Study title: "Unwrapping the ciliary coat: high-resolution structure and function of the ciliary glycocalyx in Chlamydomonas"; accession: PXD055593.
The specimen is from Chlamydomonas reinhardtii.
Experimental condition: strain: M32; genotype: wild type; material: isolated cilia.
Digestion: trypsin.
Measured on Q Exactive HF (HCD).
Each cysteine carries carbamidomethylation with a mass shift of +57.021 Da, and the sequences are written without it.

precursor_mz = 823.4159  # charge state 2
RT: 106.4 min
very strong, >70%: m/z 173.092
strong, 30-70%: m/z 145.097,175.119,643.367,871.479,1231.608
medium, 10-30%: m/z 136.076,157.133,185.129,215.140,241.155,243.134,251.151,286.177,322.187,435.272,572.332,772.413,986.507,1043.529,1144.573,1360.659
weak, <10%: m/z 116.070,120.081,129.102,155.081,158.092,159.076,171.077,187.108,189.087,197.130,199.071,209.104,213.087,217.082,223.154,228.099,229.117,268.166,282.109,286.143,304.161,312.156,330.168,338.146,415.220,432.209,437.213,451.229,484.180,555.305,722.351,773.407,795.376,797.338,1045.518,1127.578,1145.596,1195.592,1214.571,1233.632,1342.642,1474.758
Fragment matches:
120.08: imm F
145.10: a2
155.08: b2-H2O
157.13: AL-CO internal
158.09: y1-NH3
159.08: TG internal
171.08: ST-H2O internal
173.09: b2
175.12: y1
185.13: AL internal
189.09: ST internal
199.07: ES-H2O internal
209.10: AH internal
215.14: LE-CO internal
217.08: ES internal
223.15: HL-CO internal
229.12: VE internal
243.13: LE internal
251.15: HL internal
268.17: b3-H2O
286.18: b3
312.16: LES-H2O internal
322.19: y2
330.17: LES internal
338.15: EAH internal
415.22: b4
435.27: y3
437.21: VEAH internal
451.23: EAHL internal
555.31: y4-NH3
572.33: y4
643.37: y5
772.41: y6
871.48: y7
986.51: y8
1043.53: y9
1144.57: y10
1214.57: y11-NH3
1231.61: y11
1342.64: y12-H2O
1360.66: y12
Suggested sequence: TALESTGDVEAHLFR
Posterior probability: 99%
Alternative assignments: nothing close
PTMs: none | Share of listed intensity explained: 84% | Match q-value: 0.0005 | Organism: Chlamydomonas reinhardtii | Neutral mass: 1644.817 Da